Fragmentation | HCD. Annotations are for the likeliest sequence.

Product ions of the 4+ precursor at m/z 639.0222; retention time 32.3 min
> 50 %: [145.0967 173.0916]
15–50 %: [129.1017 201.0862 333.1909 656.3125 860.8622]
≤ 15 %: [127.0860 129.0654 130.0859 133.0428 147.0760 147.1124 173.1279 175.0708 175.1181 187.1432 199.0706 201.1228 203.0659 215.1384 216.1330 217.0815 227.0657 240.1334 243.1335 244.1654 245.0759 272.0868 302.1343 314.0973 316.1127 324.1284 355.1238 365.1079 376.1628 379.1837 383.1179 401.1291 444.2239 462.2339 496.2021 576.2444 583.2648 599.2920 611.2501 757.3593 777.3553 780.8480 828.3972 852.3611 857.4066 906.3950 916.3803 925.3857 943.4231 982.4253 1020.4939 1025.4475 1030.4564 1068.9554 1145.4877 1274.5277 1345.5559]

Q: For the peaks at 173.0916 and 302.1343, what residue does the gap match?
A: A residue mass of 129.0426, that of glutamate (E), matches the observed gap of 129.0427.

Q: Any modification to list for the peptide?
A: Yes, the peptide is modified: carbamidomethylation on C9.

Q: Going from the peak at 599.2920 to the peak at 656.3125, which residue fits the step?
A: With a residue mass of 57.0215, glycine (G) matches the gap of 57.0205.

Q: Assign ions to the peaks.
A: 147.1124 [y1], 333.1909 [y2], 462.2339 [y3], 599.2920 [y4], 656.3125 [y5], 757.3593 [y6], 379.1837 [y6 2+], 828.3972 [y7], 943.4231 [y8], 1030.4564 [y9], 1145.4877 [y10], 1274.5277 [y11], 1345.5559 [y12], 780.8480 [y14 2+], 860.8622 [y15 2+], 925.3857 [y16 2+], 1025.4475 [y18 2+], 1068.9554 [y19 2+], 173.0916 [b2], 302.1343 [b3], 129.1017 [y1-H2O], 130.0859 [y1-NH3], 444.2239 [y3-H2O], 916.3803 [y16-H2O 2+], 145.0967 [a2], 147.0760 [internal-SS-CO], 173.1279 [internal-SL-CO], 175.0708 [internal-SS], 201.0862 [internal-AE], 201.1228 [internal-SL], 203.0659 [internal-DS], 215.1384 [internal-LE-CO], 216.1330 [internal-SK], 217.0815 [internal-ED-CO], 227.0657 [internal-ED-H2O], 243.1335 [internal-LE], 245.0759 [internal-ED], 316.1127 [internal-AED], 324.1284 [internal-GHE], 376.1628 [internal-C(+57.02)SK], 133.0428 [C(cam) immonium]

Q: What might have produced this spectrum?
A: TAEDSSLEC(+57.02)SKAEDSDATGHEWK
Est. probability: 99%

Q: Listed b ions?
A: b2 and b3.

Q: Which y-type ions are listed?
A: y1, y2, y3, y4, y5, y6, y7, y8, y9, y10, y11, y12, y14, y15, y16, y18 and y19.

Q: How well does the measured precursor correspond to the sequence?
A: The error is -0.5 ppm, given a calculated m/z of 639.0225.

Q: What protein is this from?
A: Ankyrin-1 (ANK1, P16157), residues 1579 to 1601.